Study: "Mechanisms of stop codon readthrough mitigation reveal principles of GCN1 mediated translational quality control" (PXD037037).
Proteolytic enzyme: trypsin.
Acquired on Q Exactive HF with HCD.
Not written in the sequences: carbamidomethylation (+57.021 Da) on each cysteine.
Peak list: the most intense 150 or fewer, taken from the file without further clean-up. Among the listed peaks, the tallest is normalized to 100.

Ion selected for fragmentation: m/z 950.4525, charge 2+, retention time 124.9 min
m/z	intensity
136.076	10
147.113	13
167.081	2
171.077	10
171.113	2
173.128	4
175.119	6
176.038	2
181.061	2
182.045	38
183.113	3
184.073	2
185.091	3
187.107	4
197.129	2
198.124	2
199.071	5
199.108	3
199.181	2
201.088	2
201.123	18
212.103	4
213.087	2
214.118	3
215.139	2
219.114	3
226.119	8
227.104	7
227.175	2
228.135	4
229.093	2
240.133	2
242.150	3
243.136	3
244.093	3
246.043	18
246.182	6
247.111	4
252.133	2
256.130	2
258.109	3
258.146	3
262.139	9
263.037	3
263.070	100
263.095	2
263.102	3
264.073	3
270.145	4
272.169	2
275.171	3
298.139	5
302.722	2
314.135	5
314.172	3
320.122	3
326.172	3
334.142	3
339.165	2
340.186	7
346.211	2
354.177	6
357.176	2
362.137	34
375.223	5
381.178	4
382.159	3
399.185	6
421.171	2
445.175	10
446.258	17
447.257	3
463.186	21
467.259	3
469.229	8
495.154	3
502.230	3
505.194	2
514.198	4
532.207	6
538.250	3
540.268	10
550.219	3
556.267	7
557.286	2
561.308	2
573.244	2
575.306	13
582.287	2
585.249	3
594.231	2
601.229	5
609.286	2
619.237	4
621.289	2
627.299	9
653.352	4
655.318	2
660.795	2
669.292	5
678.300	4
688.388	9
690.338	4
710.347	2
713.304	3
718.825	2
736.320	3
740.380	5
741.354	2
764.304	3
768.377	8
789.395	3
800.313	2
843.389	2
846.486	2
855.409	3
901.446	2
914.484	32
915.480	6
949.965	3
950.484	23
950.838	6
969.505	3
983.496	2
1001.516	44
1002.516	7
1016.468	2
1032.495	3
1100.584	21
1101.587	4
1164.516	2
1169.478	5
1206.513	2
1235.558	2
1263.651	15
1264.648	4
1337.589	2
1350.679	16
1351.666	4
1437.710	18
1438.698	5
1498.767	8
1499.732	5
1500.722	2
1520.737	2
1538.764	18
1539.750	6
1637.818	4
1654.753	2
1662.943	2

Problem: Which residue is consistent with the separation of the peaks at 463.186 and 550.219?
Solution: With a residue mass of 87.032, serine (S) matches the gap of 87.033.

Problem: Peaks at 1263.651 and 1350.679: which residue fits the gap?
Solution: Measured gap 87.028 versus residue mass 87.032: a match to serine (S).

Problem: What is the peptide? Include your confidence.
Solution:
#1 DM[+15.9949]VTSSYVSPELEALDK (prob. 99%)

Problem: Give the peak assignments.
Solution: b2 = 263.070 | y9 = 1001.516 | b3 = 362.137 | y8 = 914.484 | y10 = 1100.584 | b4 = 463.186 | internal-VT = 201.123 | y14 = 1538.764 | y13 = 1437.710 | y4 = 446.258 | y12 = 1350.679 | y11 = 1263.651 | y1 = 147.113 | y5 = 575.306 | imm(Y) = 136.076 | internal-PELEA = 540.268 | b4-H2O = 445.175 | y2 = 262.139 | y6 = 688.388 | internal-PELE = 469.229 | y9 iso1 = 1002.516 | internal-PE = 227.104 | internal-PEL = 340.186 | b5-H2O = 532.207 | b4-CH4SO = 399.185 | y8 iso1 = 915.480 | y3 = 375.223 | internal-SPE = 314.135 | b3-CH4SO = 298.139 | b2-CH4SO = 199.071 | y11 iso1 = 1264.648 | b6-H2O = 619.237 | y10 iso1 = 1101.587 | internal-VS = 187.107 | internal-M[+15.9949]V = 247.111 | internal-PELEAL = 653.352 | y15 = 1637.818 | internal-VT-CO = 173.128 | internal-M[+15.9949]V-CO = 219.114 | internal-VT-H2O = 183.113 | b2 iso1 = 264.073 | internal-PE-CO = 199.108 | a3 = 334.142 | internal-LEA = 314.172 | internal-SP = 185.091 | internal-EL = 243.136 | b7-CH4SO = 736.320 | b5 = 550.219 | y14-H2O = 1520.737 | b7 = 800.313 | y9-H2O = 983.496 | y13-H2O++ = 710.347 | internal-SP-H2O = 167.081 | internal-EA = 201.088 | internal-EL-CO = 215.139